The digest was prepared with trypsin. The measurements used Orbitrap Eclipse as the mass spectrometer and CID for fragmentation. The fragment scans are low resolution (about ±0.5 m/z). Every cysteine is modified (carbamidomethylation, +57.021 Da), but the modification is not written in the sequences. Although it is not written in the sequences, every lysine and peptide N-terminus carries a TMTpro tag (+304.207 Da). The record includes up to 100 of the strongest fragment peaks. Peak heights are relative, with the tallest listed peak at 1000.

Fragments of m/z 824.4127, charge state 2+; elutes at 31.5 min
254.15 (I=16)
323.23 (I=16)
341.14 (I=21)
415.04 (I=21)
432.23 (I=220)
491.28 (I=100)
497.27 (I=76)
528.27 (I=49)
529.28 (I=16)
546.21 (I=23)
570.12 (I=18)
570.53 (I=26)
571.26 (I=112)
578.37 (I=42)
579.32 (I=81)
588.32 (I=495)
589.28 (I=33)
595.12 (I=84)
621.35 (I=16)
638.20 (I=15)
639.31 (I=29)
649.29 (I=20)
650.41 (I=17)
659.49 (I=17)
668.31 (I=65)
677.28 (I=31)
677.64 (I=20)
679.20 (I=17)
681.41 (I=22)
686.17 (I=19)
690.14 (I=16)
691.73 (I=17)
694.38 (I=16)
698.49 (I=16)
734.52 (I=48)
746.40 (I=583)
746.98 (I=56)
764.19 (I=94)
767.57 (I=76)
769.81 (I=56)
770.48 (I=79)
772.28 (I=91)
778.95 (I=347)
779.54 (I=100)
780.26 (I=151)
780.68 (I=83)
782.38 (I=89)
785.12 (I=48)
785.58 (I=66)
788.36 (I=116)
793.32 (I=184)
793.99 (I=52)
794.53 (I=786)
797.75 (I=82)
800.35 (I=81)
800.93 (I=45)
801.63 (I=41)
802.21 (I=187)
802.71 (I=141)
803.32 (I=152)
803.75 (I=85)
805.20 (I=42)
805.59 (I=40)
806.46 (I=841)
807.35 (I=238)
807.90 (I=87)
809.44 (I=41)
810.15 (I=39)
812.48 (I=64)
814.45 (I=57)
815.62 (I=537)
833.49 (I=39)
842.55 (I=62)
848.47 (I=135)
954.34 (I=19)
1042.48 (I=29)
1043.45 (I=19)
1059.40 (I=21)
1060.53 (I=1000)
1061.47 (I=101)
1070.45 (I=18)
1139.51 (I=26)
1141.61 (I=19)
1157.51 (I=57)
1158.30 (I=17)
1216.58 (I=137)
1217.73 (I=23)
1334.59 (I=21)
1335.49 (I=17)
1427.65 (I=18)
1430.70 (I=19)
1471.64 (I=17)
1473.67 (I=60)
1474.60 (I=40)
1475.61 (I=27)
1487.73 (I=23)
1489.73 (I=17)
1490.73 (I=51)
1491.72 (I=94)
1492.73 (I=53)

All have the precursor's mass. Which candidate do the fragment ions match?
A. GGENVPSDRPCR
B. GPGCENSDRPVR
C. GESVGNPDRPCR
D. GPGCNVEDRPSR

C, i.e. GESVGNPDRPCR. Compare the matched b and y ions: 5 for A, 4 for B, 14 for C and 2 for D.

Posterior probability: 99%
Assigned peaks:
- y_3, 432.23
- y_4, 588.32
- y_6, 800.35
- y_10, 1157.51
- y_10++, 579.32
- b_2, 491.28
- b_3, 578.37
- b_4, 677.28
- b_5, 734.52
- b_6, 848.47
- b_8, 1060.53
- b_9, 1216.58
- b_11, 1473.67
- y_4-NH3, 571.26
- y_6-H2O, 782.38
- y_10-H2O, 1139.51
- b_8-H2O, 1042.48
- parent-H2O++, 815.62
- y_4 isotope, 589.28
- b_8 isotope, 1061.47
- b_9 isotope, 1217.73
- b_11 isotope, 1474.60